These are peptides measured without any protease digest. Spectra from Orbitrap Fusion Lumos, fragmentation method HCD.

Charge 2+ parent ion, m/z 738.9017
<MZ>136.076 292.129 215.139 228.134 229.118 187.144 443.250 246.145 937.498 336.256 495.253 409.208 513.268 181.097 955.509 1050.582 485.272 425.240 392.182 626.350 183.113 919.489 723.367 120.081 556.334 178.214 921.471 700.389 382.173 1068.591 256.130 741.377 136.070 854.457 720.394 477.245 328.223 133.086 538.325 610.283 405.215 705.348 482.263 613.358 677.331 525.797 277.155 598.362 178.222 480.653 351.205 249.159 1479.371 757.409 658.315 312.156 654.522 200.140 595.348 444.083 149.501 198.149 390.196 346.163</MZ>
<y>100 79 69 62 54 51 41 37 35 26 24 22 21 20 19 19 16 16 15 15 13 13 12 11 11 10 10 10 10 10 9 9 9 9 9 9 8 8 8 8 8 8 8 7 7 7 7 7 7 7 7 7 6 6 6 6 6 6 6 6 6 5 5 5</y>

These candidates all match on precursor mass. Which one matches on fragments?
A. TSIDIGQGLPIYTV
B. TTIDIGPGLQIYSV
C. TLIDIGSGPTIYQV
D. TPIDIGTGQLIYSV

C, sequence TLIDIGSGPTIYQV. Looking at matched b and y ions, we get 0 for A, 0 for B, 14 for C and 2 for D.

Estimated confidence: confident
What each peak is:
136.076	imm Y
187.144	a2
215.139	b2
228.134	y2-H2O
229.118	y2-NH3
246.145	y2
249.159	int(IY-CO)
256.130	int(GPT)
277.155	int(IY)
292.129	int(YQ)
328.223	b3
392.182	y3-NH3
405.215	int(IYQ)
409.208	y3
425.240	b4-H2O
443.250	b4
538.325	b5-H2O
556.334	b5
595.348	b6-H2O
613.358	b6
700.389	b7
720.394	y6
757.409	b8
854.457	b9
921.471	y9
937.498	b10-H2O
955.509	b10
1050.582	b11-H2O
1068.591	b11